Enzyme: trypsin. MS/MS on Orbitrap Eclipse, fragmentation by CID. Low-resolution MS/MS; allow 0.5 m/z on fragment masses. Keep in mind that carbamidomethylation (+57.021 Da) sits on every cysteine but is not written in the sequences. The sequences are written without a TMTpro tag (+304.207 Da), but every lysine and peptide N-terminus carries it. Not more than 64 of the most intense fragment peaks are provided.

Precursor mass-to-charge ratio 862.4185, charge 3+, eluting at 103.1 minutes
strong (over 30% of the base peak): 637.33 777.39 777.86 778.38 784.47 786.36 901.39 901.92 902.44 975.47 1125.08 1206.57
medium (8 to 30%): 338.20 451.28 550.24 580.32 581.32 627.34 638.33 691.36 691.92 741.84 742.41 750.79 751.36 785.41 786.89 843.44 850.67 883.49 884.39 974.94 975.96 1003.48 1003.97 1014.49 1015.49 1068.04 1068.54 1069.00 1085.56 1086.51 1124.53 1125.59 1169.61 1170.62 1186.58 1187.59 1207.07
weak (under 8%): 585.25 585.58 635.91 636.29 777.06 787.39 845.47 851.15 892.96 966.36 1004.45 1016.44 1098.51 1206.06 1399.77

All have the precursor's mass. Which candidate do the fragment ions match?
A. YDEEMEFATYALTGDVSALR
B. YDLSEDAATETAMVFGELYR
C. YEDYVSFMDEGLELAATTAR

The answer is B, YDLSEDAATETAMVFGELYR.

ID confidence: 99%
Peak identities:
338.20 → y2
451.28 → y3
580.32 → y4
581.32 → y4 isotope
635.91 → b9(2+)
637.33 → y5
638.33 → y5 isotope
691.36 → b10-H2O(2+)
741.84 → b11-H2O(2+)
750.79 → b11(2+)
777.39 → b12-H2O(2+)
784.47 → y6
785.41 → y6 isotope
786.36 → b12(2+)
883.49 → y7
901.39 → b14(2+)
974.94 → b15(2+)
1003.97 → b16(2+)
1014.49 → y8
1015.49 → y8 isotope
1068.04 → b17(2+)
1085.56 → y9
1098.51 → b7
1124.53 → b18(2+)
1169.61 → b8
1170.62 → b8 isotope
1186.58 → y10
1206.06 → b19(2+)
1399.77 → b10